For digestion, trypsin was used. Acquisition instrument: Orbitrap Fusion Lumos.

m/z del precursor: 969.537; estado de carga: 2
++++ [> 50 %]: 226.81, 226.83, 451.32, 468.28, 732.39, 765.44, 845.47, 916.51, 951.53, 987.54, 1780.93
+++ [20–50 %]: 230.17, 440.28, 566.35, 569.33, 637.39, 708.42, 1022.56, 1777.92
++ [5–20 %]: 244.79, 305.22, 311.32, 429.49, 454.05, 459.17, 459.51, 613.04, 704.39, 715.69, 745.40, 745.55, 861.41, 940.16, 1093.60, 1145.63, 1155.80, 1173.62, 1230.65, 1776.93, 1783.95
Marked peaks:
451.32	y1 +K(tmtpro)
566.35	y2 +D
637.39	y3 +A
708.42	y4 +A
765.44	y5 +G
951.53	y6 +W
1022.56	y7 +A
1093.60	y8 +A
468.28	b1 +(tmtpro)-Y
569.33	b2 +T
732.39	b3 +Y
845.47	b4 +L
916.51	b5 +A
987.54	b6 +A
1173.62	b7 +W
1230.65	b8 +G
440.28	a1
704.39	a3
1145.63	a7
305.22	cleaved tag
Proposed sequence: (tmtpro)-YTYLAAWGAADK(tmtpro) (confidence 99%)
Modifications: a TMTpro tag on the N-terminus and a TMTpro tag on K12
Calculated monoisotopic mass: 1937.0544 Da
Cleavages seen: 11 of 11
Observed mass: 1937.059 Da